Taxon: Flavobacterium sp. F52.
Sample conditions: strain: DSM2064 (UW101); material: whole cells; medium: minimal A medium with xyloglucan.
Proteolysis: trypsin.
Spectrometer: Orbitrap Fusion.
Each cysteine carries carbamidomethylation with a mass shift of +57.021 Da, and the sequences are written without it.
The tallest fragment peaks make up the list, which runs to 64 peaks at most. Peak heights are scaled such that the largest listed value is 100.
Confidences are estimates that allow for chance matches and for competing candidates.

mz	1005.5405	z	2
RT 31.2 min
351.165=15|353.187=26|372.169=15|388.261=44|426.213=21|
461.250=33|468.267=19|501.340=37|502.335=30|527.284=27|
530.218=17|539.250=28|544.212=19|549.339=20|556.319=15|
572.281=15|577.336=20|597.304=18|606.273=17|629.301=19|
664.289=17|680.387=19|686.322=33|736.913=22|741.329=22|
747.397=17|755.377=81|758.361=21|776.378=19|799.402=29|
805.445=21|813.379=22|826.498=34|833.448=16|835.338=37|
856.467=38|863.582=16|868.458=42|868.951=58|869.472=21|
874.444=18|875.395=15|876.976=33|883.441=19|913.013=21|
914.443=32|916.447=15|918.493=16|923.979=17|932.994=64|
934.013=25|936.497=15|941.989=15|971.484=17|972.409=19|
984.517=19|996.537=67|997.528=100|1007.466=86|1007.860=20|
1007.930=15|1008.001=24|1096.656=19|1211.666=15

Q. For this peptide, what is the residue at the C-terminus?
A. K, that is, lysine.

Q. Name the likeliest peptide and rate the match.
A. SVASGHFIDNRPLDLIQK (99%)

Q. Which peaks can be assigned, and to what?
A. 388.26 -> y3, 501.34 -> y4, 539.25 -> b6, 686.32 -> b7, 755.38 -> b14(2+), 799.40 -> b8, 826.50 -> y7, 833.45 -> y14(2+), 868.46 -> b16(2+), 876.98 -> y15(2+), 914.44 -> b9, 923.98 -> b17-NH3(2+), 996.54 -> precursor-H2O(2+), 1096.66 -> y9, 1211.67 -> y10